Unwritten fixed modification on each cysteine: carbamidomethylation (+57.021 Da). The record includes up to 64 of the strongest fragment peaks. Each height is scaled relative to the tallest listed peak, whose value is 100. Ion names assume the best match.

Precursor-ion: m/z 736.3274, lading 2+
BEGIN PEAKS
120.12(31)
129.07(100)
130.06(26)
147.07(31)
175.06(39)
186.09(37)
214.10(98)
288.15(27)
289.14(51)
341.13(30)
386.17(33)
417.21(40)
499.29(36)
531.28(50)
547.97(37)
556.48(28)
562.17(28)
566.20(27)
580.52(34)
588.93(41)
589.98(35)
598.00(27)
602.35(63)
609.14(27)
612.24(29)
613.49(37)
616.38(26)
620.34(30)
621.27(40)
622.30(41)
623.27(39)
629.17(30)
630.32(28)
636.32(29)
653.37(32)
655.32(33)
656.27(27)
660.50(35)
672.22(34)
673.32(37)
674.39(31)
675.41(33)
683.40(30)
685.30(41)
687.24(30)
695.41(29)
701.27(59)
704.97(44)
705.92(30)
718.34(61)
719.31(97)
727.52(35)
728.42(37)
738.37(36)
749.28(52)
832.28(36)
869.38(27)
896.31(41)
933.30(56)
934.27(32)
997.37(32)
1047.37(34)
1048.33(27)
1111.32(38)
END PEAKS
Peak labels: 120.12: immonium F, 175.06: y1, 186.09: a2, 214.10: b2, 289.14: y3, 417.21: y4, 499.29: y9^2, 531.28: y5, 556.48: y10^2, 602.35: y6, 687.24: y12^2, 727.52: prec-H2O^2, 749.28: y7, 896.31: y8, 997.37: y9, 1111.32: y10
Top hit: VNFNTM[Oxidation]M[Oxidation]ANQGGR, 0.99
Mods: oxidation on M6 and oxidation on M7
Chemical formula: C58H94N20O21S2
Mass error: +4.0 ppm
Explained intensity: 28%
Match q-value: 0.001
Precursor neutral mass: 1470.640 Da
Order not shown by the fragments: none

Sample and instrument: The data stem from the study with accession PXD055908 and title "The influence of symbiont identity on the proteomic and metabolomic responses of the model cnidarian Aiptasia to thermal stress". The sample under study is from Exaiptasia diaphana. Digest: trypsin. Data were collected with HCD fragmentation on Orbitrap Fusion Lumos. Fragment tolerance: 0.5 m/z.